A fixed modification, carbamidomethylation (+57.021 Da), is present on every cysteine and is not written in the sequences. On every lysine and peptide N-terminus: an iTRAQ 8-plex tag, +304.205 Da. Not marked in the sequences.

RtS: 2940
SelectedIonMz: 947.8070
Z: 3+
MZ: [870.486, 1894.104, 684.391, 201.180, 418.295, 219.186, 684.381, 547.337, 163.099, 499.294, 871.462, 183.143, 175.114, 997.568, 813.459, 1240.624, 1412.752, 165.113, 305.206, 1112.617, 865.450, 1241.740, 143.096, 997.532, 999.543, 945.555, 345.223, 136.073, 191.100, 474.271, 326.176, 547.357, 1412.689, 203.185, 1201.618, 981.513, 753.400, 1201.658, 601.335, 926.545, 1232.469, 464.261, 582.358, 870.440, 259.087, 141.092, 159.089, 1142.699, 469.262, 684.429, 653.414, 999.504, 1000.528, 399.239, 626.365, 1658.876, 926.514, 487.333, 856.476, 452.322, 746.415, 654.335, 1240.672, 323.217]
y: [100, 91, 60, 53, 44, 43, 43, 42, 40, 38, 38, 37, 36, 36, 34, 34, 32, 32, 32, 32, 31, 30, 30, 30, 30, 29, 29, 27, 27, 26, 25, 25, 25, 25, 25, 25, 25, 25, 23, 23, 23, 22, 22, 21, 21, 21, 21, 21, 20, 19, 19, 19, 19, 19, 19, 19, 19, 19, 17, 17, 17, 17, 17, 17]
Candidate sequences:
1. LEHLEAFGIDGN[Deamidated]GALEGPIEEVAR	uncertain, 40%
Measured neutral mass: 2840.399 Da
Peak annotations: {"y3": 345.223, "b4^2+": 399.239, "b1": 418.295, "y4": 474.271, "b6^2+": 499.294, "b2": 547.337, "b8^2+": 601.335, "b3": 684.391, "y7": 813.459, "b14^2+": 865.450, "b5": 926.514, "y9-18": 981.513, "b6": 997.568, "y9": 999.504, "b8": 1201.658, "b21-17^2+": 1240.624, "y12": 1240.672, "y14": 1412.689}

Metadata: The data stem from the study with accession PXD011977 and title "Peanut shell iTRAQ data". Sample: Arachis hypogaea. Sample details: run type: fraction series; material: shell; extract: high-pH reversed-phase peptide fraction; itraq channels: mixed treatment conditions. For digestion, trypsin was used. Data were collected on TripleTOF 5600.